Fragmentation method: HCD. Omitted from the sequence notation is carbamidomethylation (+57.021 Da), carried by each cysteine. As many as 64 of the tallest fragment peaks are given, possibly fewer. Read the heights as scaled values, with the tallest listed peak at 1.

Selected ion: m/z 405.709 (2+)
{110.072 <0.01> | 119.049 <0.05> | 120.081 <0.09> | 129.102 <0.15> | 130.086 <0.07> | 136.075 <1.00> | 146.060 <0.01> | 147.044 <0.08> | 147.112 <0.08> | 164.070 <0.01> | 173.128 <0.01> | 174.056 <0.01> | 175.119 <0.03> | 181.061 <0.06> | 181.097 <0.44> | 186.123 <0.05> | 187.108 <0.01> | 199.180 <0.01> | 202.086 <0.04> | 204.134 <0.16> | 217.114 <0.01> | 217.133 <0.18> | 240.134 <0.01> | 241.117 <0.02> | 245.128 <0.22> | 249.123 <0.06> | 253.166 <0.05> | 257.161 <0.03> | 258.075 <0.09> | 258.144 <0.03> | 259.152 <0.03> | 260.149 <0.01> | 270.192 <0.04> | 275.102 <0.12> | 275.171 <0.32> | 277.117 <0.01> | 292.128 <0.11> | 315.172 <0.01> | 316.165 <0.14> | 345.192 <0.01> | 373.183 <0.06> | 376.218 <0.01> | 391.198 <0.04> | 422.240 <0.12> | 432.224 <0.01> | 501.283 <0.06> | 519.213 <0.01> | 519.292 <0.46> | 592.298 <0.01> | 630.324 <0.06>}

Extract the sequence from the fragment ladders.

Given a precursor m/z of 405.709 and a charge of 2+, the neutral mass equals 809.403 Da.

y ladder, starting at 19.018 for water plus a proton, read from the C-terminus:
y1 147.112: +128.094 = K
y2 204.134: +57.022 = G
y3 275.171: +71.037 = A
y4 422.240: +147.069 = F
y5 519.292: +97.052 = P
How far from the last y ion to MH+? 291.12 = a gap that could be Q + Y

Result: [gap 291.12]PFAGK, incomplete where a mass is shown.

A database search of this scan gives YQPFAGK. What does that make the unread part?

YQ accounts for the 291.12 gap (calc. 291.122).
Calculated mass 809.407 Da; observed 809.403 Da.

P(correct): 99%
Peak identities: [(120.08, "imm F"), (129.10, "y1-H2O"), (130.09, "y1-NH3"), (136.08, "imm Y"), (147.11, "y1"), (186.12, "y2-H2O"), (187.11, "y2-NH3"), (204.13, "y2"), (217.13, "PF-CO internal"), (245.13, "PF internal"), (257.16, "y3-H2O"), (258.14, "y3-NH3"), (260.15, "y5^2"), (275.10, "b2-NH3"), (275.17, "y3"), (292.13, "b2"), (316.17, "PFA internal"), (373.18, "QPF internal"), (422.24, "y4"), (519.29, "y5"), (630.32, "y6-NH3")]